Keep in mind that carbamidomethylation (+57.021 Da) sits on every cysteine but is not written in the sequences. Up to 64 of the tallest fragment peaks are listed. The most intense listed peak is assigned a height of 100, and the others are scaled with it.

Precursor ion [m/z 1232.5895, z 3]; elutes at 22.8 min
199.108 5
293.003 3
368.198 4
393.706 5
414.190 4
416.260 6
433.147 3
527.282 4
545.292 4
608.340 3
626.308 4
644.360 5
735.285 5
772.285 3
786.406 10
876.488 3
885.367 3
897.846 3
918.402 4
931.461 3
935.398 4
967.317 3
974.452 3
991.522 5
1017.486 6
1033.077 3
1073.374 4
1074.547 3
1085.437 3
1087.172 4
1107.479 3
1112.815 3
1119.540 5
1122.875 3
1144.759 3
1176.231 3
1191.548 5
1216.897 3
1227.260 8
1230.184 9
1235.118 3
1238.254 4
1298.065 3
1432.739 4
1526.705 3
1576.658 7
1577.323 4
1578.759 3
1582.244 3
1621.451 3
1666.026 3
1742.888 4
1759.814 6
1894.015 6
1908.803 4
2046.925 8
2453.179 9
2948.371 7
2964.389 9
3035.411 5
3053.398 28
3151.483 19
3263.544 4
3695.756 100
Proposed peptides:
1. TAASTIVSNTQLEYGLTWPNHSWM[+15.9949]QIEQQFAK (0.60)
Measured neutral mass: 3694.747 Da
Peak labels: precursor at 3695.756, y26 at 3151.483, y16 at 2046.925, y24-NH3 at 2948.371, y14 at 1759.814, y25-NH3 at 3035.411, b7 at 644.360, y8 at 991.522, b6-H2O at 527.282, b6 at 545.292, b11 at 1074.547, y25++ at 1526.705

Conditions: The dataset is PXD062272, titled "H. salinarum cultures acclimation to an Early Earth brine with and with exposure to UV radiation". Source organism: Halobacterium salinarum NRC-1. Conditions of this sample: strain: NRC-1; material: cell envelope extract; extract: cell envelope proteins, tryptic digest. Enzyme: trypsin. Instrument for these spectra: maXis.